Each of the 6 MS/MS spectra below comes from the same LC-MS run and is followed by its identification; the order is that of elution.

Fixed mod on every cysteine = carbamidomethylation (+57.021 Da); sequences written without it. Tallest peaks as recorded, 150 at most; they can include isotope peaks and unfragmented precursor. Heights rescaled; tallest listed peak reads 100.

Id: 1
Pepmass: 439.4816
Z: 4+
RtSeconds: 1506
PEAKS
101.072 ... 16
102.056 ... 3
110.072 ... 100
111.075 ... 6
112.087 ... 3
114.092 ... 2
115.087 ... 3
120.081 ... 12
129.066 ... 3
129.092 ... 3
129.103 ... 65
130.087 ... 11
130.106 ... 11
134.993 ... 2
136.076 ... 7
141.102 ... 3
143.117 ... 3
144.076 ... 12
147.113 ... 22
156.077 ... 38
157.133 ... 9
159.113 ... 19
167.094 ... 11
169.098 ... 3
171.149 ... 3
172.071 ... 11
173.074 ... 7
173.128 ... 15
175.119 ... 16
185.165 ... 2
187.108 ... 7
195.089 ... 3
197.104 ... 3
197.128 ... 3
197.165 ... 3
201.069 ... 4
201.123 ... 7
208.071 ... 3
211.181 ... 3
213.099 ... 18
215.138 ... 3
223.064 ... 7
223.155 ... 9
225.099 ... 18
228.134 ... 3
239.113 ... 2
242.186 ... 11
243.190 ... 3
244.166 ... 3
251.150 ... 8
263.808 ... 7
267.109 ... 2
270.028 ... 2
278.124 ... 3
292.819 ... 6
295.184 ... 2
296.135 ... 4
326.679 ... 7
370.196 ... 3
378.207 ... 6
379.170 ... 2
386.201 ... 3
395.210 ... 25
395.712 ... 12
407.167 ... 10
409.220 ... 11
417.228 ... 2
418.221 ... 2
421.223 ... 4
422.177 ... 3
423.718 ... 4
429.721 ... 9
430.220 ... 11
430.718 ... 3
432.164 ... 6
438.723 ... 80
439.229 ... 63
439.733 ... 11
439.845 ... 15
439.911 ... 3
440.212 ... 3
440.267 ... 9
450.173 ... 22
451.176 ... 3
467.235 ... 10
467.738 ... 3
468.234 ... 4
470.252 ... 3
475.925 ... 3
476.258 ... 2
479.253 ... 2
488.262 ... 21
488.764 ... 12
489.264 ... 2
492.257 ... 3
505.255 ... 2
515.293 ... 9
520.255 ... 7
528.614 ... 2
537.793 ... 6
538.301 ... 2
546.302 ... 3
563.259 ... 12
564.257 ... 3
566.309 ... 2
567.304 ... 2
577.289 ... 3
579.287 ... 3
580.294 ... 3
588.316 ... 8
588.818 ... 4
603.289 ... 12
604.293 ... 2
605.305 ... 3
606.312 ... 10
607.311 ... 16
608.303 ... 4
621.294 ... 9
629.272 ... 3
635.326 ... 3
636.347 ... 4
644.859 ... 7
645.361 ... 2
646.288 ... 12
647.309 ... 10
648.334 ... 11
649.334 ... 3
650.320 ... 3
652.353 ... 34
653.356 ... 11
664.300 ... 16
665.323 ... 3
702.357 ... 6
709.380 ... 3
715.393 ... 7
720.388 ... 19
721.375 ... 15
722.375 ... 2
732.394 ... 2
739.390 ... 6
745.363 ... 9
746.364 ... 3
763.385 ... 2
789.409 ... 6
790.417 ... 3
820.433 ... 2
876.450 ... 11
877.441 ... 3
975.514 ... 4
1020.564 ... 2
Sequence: (carb)-QGTHITVVSHSRPVGH
Confidence: 0.99
Elemental formula: C74H119N27O23
Calculated monoisotopic mass: 1753.8972 Da
Source protein: Pyruvate dehydrogenase E1 component subunit beta, mitochondrial (PDHB, P11177)
Neutral mass: 1753.897 Da
Peak labels: 110.07 is H immonium; 156.08 is y1; 652.35 is y6; 395.21 is y7++; 450.17 is b4-NH3; 488.26 is y9++; 159.11 is internal VS-CO; 225.10 is b4-H2O++; 213.10 is y2; 101.07 is Q immonium; 664.30 is b6-NH3; 173.13 is internal TV-CO; 144.08 is a1; 563.26 is b5-NH3; 395.71 is y7++ 13C; 488.76 is y9++ 13C; 172.07 is b1; 876.45 is y8; 409.22 is y4; 653.36 is y6 13C; 429.72 is y8-H2O++; 223.16 is internal HI-CO; 588.32 is y11++; 251.15 is internal HI; 326.68 is y6++; 263.81 is y7+++; 187.11 is internal VS; 644.86 is y12++; 201.12 is internal TV; 789.41 is y7; 292.82 is y8+++; 537.79 is y10++; 111.08 is H immonium 13C; 296.14 is internal GTH; 468.23 is internal SHSR; 975.51 is y9; 636.35 is y12-NH3++; 588.82 is y11++ 13C; 197.13 is internal PV; 386.20 is y7-H2O++; 475.93 is y13+++; 112.09 is R-NH3 immonium; 451.18 is b4-NH3 13C; 580.29 is b5; 790.42 is y7 13C; 278.12 is internal GTH-H2O; 195.09 is y2-H2O; 635.33 is y6-NH3; 169.10 is internal VS-H2O; 215.14 is internal IT; 645.36 is y12++ 13C; 479.25 is y9-H2O++; 763.39 is b7-NH3; 476.26 is y13+++ 13C; 528.61 is y15+++; 489.26 is y9++ 13C2; 239.11 is internal TH

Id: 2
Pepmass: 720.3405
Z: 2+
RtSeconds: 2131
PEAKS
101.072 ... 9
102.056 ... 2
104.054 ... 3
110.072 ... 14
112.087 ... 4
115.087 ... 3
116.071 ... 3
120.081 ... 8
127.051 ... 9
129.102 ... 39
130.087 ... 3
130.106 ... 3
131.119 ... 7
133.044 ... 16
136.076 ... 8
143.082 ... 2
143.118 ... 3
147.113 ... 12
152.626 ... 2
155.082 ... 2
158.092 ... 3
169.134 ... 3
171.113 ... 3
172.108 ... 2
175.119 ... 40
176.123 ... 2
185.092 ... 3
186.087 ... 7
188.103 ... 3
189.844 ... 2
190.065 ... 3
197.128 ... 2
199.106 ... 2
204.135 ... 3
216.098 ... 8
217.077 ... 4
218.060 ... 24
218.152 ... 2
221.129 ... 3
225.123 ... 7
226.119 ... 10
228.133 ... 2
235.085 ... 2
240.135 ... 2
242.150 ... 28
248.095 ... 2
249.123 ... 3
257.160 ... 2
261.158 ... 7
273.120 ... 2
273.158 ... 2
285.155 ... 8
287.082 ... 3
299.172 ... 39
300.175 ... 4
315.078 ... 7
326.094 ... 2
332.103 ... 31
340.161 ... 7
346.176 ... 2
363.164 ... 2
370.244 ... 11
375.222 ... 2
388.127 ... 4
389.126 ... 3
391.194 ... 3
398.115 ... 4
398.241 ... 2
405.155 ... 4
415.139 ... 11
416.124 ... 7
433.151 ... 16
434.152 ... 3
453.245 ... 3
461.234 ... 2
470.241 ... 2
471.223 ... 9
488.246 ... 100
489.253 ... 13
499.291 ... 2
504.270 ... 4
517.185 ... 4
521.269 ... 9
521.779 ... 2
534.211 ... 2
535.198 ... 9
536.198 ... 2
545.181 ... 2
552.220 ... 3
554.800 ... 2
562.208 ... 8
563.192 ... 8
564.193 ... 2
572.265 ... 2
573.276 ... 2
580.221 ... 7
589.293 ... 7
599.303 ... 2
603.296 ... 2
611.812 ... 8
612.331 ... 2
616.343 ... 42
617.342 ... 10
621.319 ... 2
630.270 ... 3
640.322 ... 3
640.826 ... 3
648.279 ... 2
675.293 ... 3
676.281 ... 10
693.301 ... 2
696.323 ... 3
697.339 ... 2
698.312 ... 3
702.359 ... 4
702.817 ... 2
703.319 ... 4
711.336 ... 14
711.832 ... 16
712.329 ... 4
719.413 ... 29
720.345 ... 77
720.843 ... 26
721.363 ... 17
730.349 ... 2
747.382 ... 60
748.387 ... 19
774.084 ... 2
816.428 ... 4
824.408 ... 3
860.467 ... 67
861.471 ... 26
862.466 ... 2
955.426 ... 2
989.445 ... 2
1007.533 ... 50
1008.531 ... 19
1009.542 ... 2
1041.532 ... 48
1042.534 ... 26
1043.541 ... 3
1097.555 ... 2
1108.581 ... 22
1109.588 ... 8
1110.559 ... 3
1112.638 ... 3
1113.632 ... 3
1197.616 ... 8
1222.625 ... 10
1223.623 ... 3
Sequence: CGNTFLMKPSER
Confidence: 0.99
Elemental formula: C60H98N18O19S2
Calculated monoisotopic mass: 1438.6697 Da
Source protein: Methylmalonate-semialdehyde/malonate-semialdehyde dehydrogenase [acylating], mitochondrial (ALDH6A1, Q02252)
Neutral mass: 1438.666 Da
Peak labels: 488.25 is y4; 720.35 is parent++; 860.47 is y7; 747.38 is y6; 1007.53 is y8; 616.34 is y5; 175.12 is y1; 332.10 is b3; 720.84 is parent++ 13C; 861.47 is y7 13C; 218.06 is b2; 1108.58 is y9; 1008.53 is y8 13C; 748.39 is y6 13C; 133.04 is a1; 433.15 is b4; 711.83 is parent-NH3++; 711.34 is parent-H2O++; 489.25 is y4 13C; 415.14 is b4-H2O; 676.28 is b6-NH3; 617.34 is y5 13C; 1222.63 is y10; 471.22 is y4-NH3; 611.81 is y10++; 563.19 is b5-NH3; 562.21 is b5-H2O; 120.08 is F immonium; 216.10 is internal NT; 1109.59 is y9 13C; 315.08 is b3-NH3; 416.12 is b4-NH3; 261.16 is internal FL; 580.22 is b5; 712.33 is parent-NH3++ 13C; 405.16 is a4; 504.27 is y8++; 112.09 is R-NH3 immonium; 104.05 is M immonium; 221.13 is internal TF-CO; 552.22 is a5; 391.19 is y3; 188.10 is internal NT-CO; 675.29 is b6-H2O; 640.32 is y11++; 434.15 is b4 13C; 1223.62 is y10 13C; 190.07 is a2; 158.09 is y1-NH3; 640.83 is y11++ 13C; 185.09 is internal PS; 249.12 is internal TF; 693.30 is b6; 564.19 is b5-NH3 13C; 273.12 is internal GNT; 363.16 is internal NTF; 730.35 is y6-NH3; 603.30 is y10-NH3++; 1009.54 is y8 13C2; 470.24 is y4-H2O; 554.80 is y9++; 102.06 is E immonium; 176.12 is y1 13C
Likely also present: IQGVPQNIQDQAK [z=2] - 147.11 is y1; 218.15 is y2; 242.15 is b2; 299.17 is b3; 398.24 is b4; 461.23 is y4; 589.29 is y5; 1041.53 is y9; 1197.62 is y11

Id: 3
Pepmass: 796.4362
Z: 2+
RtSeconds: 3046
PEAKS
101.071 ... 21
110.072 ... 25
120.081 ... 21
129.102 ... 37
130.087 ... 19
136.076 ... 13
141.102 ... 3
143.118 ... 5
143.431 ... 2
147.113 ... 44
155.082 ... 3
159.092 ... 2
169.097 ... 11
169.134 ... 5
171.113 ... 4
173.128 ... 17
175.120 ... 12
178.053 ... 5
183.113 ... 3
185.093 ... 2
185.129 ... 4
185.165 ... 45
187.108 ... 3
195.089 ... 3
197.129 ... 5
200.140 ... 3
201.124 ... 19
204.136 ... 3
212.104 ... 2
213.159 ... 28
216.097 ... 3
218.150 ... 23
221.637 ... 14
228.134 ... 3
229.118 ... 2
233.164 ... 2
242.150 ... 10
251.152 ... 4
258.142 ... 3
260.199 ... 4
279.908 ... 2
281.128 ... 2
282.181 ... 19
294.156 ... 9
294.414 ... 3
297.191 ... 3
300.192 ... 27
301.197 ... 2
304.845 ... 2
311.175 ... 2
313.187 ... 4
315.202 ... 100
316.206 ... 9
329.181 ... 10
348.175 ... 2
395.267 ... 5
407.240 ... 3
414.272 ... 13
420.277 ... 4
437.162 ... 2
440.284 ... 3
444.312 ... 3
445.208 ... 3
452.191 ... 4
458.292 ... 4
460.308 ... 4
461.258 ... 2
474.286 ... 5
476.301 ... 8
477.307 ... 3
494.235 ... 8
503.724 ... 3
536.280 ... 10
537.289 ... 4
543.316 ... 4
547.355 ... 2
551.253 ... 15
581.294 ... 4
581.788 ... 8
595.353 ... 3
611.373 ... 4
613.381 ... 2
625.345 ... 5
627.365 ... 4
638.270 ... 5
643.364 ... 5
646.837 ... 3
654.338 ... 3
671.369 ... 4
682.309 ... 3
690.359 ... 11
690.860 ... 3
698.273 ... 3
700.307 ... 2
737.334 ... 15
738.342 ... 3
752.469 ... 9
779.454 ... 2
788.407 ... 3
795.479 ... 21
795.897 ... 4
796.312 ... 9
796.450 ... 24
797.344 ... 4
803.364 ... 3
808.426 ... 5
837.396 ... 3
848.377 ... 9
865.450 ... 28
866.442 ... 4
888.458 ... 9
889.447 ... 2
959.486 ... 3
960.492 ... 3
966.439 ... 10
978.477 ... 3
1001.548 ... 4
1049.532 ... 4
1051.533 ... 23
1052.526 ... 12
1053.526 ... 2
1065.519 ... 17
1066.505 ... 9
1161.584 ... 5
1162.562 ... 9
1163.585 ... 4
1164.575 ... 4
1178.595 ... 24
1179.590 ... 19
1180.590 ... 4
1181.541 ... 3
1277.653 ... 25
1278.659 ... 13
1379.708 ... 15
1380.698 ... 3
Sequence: LVSLQWGHQEVPAK
Confidence: 0.99
Elemental formula: C73H114N20O20
Calculated monoisotopic mass: 1590.8518 Da
Neutral mass: 1590.858 Da
Peak labels: 315.20 is y3; 185.17 is a2; 147.11 is y1; 129.10 is y1-H2O; 865.45 is y8; 213.16 is b2; 300.19 is b3; 110.07 is H immonium; 1277.65 is b11; 1178.60 is b10; 1051.53 is y9; 218.15 is y2; 101.07 is Q immonium; 282.18 is b3-H2O; 130.09 is y1-NH3; 201.12 is y2-NH3; 1179.59 is b10 13C; 1379.71 is y12; 1278.66 is b11 13C; 414.27 is y4; 690.36 is y12++; 169.10 is internal PA; 242.15 is internal LQ; 329.18 is internal SLQ; 1162.56 is y10-NH3; 316.21 is y3 13C; 494.24 is internal HQEV; 581.79 is y10-NH3++; 1161.58 is b10-NH3; 395.27 is b4-H2O; 169.13 is internal VP-CO; 808.43 is y7; 197.13 is internal VP; 452.19 is internal GHQE; 581.29 is b10-NH3++; 671.37 is y6; 1180.59 is b10 13C2; 543.32 is y5; 187.11 is internal VS; 141.10 is internal PA-CO; 690.86 is y12++ 13C; 195.09 is internal GH; 646.84 is y11++; 297.19 is y3-H2O; 654.34 is y6-NH3; 200.14 is y2-H2O; 301.20 is b3 13C; 461.26 is b8++; 159.09 is W immonium; 229.12 is internal EV

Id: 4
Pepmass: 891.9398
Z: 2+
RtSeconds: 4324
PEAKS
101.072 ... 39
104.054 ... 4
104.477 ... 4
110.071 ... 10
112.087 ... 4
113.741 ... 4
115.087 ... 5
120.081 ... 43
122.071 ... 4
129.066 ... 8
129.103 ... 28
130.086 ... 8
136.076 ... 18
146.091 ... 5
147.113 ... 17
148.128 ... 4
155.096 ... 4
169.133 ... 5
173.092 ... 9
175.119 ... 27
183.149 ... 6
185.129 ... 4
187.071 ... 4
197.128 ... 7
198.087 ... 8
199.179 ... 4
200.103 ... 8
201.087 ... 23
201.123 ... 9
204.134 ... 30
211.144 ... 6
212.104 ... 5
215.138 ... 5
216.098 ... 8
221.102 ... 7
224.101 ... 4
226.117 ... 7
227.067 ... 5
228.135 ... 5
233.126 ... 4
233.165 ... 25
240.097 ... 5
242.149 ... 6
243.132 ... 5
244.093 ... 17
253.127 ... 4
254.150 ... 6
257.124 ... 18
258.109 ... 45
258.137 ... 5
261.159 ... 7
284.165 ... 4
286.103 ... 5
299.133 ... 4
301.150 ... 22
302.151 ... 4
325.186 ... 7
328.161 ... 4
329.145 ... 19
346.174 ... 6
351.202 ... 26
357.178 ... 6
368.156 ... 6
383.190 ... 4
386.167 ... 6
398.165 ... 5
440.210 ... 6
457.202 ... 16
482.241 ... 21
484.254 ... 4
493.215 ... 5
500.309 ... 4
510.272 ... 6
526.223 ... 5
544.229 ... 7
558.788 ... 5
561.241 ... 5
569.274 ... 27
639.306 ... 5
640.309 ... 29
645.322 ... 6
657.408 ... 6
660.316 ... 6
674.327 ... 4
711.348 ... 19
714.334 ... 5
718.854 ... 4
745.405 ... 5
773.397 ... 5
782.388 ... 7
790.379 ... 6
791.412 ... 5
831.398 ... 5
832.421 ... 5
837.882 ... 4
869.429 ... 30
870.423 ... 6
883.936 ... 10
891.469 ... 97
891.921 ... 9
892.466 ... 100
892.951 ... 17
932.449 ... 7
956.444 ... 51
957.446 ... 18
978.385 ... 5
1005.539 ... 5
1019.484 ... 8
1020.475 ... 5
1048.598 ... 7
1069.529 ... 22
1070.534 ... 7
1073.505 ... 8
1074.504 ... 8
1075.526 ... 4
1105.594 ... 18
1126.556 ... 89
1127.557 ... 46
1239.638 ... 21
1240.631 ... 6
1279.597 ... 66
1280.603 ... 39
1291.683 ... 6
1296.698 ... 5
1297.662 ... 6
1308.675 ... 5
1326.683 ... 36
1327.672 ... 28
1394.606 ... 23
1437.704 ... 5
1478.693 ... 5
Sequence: AEGAQSLGLSSAAASMFGK
Confidence: 0.99
Elemental formula: C75H123N21O27S
Calculated monoisotopic mass: 1781.8618 Da
Source protein: Ubiquinone biosynthesis protein COQ9, mitochondrial (COQ9, O75208)
Neutral mass: 1781.865 Da
Peak labels: 1126.56 is y12; 956.44 is y10; 1127.56 is y12 13C; 258.11 is b3; 120.08 is F immonium; 101.07 is Q immonium; 1326.68 is y14; 869.43 is y9; 204.13 is y2; 640.31 is y6; 129.10 is y1-H2O; 569.27 is y5; 351.20 is y3; 201.09 is b2; 1069.53 is y11; 301.15 is a4; 1239.64 is y13; 482.24 is y4; 711.35 is y7; 329.15 is b4; 957.45 is y10 13C; 257.12 is internal GAQ; 147.11 is y1; 457.20 is b5; 173.09 is a2; 201.12 is internal SL; 216.10 is internal QS; 198.09 is internal QS-H2O; 200.10 is internal AQ; 130.09 is y1-NH3; 129.07 is internal GA; 544.23 is b6; 782.39 is y8; 1070.53 is y11 13C; 1240.63 is y13 13C; 386.17 is internal EGAQ; 1437.70 is y15-NH3; 714.33 is b8; 526.22 is b6-H2O; 639.31 is b7-H2O; 240.10 is b3-H2O; 1308.68 is y14-H2O; 187.07 is internal EG; 718.85 is y15-H2O++; 302.15 is a4 13C; 104.05 is M immonium

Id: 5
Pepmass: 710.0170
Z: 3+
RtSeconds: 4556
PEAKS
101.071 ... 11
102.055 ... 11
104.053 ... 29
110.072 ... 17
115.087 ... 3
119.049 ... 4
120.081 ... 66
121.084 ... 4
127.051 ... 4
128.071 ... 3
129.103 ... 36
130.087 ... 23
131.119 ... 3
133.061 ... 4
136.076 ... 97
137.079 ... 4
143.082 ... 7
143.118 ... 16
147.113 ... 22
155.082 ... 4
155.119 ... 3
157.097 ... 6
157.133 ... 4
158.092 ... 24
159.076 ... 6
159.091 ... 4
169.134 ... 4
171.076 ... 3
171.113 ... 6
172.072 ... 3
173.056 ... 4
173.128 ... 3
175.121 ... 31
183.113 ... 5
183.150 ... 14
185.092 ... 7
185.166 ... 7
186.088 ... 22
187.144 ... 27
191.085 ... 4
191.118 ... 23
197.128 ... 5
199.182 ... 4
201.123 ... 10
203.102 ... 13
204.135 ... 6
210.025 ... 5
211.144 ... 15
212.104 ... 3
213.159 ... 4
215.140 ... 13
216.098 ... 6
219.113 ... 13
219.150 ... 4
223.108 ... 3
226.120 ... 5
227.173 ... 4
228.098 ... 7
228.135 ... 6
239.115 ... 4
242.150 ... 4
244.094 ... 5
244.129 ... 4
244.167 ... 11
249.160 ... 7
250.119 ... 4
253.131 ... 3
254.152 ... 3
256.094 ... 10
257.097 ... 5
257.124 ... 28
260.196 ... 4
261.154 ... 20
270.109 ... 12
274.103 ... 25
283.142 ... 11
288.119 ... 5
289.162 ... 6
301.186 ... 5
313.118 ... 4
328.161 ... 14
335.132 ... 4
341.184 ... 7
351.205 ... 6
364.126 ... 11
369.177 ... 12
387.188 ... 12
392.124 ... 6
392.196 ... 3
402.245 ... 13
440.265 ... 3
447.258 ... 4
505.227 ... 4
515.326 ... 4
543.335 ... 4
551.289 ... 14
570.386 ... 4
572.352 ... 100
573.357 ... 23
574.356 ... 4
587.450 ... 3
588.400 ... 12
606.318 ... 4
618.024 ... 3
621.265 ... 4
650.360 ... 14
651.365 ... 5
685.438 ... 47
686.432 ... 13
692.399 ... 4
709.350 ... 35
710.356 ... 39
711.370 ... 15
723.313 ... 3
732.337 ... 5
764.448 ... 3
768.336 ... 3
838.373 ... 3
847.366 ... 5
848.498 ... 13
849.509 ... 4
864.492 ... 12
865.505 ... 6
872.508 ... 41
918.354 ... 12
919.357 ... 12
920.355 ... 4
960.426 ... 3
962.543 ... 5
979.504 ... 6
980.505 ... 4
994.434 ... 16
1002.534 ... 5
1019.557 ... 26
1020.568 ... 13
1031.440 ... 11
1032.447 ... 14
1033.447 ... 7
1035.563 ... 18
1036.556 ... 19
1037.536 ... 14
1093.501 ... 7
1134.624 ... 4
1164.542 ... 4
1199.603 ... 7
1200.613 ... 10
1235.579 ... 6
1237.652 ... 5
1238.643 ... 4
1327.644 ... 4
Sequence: TTTNSSEGLSMGNYIGLINR
Confidence: 0.99
Elemental formula: C88H146N26O33S
Calculated monoisotopic mass: 2127.0266 Da
Source protein: Interferon-induced, double-stranded RNA-activated protein kinase (EIF2AK2, P19525)
Neutral mass: 2127.029 Da
Peak labels: 572.35 is y5; 136.08 is Y immonium; 685.44 is y6; 175.12 is y1; 104.05 is M immonium; 1019.56 is y9; 274.10 is internal SEG; 158.09 is y1-NH3; 573.36 is y5 13C; 203.10 is b2; 1020.57 is y9 13C; 402.25 is y3; 848.50 is y7; 387.19 is internal SEGL; 102.06 is E immonium; 256.09 is internal SEG-H2O; 185.09 is b2-H2O; 289.16 is y2; 1002.53 is y9-NH3; 1237.65 is y11; 962.54 is y8; 849.51 is y7 13C; 505.23 is b5; 137.08 is Y immonium 13C; 335.13 is internal GNY; 574.36 is y5 13C2; 515.33 is y4; 447.26 is internal YIGL; 960.43 is b10-H2O

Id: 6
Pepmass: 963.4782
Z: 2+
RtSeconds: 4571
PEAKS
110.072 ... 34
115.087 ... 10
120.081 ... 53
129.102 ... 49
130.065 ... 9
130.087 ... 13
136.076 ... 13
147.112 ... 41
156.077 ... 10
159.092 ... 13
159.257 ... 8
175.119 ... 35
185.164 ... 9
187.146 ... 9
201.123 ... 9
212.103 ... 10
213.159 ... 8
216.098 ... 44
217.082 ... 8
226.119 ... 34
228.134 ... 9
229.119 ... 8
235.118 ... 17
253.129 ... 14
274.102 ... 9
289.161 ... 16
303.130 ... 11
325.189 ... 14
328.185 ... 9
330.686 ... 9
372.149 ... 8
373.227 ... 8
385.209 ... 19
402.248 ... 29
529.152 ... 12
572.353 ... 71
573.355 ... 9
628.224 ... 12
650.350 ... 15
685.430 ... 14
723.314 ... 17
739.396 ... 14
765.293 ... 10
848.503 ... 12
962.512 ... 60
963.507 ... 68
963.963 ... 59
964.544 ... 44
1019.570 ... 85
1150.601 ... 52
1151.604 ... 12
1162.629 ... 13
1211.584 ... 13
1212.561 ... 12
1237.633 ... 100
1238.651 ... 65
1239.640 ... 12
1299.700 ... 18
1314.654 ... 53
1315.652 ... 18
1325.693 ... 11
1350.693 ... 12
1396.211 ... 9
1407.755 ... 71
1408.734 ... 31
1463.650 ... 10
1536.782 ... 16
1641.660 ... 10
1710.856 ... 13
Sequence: TNSSEGLSMGNYIGLINR
Confidence: 0.99
Elemental formula: C80H132N24O29S
Calculated monoisotopic mass: 1924.9313 Da
Source protein: Interferon-induced, double-stranded RNA-activated protein kinase (EIF2AK2, P19525)
Neutral mass: 1924.942 Da
Peak labels: 1237.63 is y11; 1019.57 is y9; 1407.76 is y13; 572.35 is y5; 1150.60 is y10; 216.10 is b2; 175.12 is y1; 402.25 is y3; 289.16 is y2; 1536.78 is y14; 685.43 is y6; 1710.86 is y16; 136.08 is Y immonium; 1151.60 is y10 13C; 848.50 is y7; 303.13 is b3; 573.36 is y5 13C; 228.13 is internal IN; 274.10 is internal SEG; 201.12 is internal LS; 217.08 is internal SE; 372.15 is b4-H2O

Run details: The analysed material came from Homo sapiens. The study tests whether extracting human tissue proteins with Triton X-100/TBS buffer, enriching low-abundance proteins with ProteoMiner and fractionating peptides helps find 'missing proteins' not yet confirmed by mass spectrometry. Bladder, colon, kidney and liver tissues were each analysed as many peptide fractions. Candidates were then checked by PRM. Spectra were acquired by HCD fragmentation.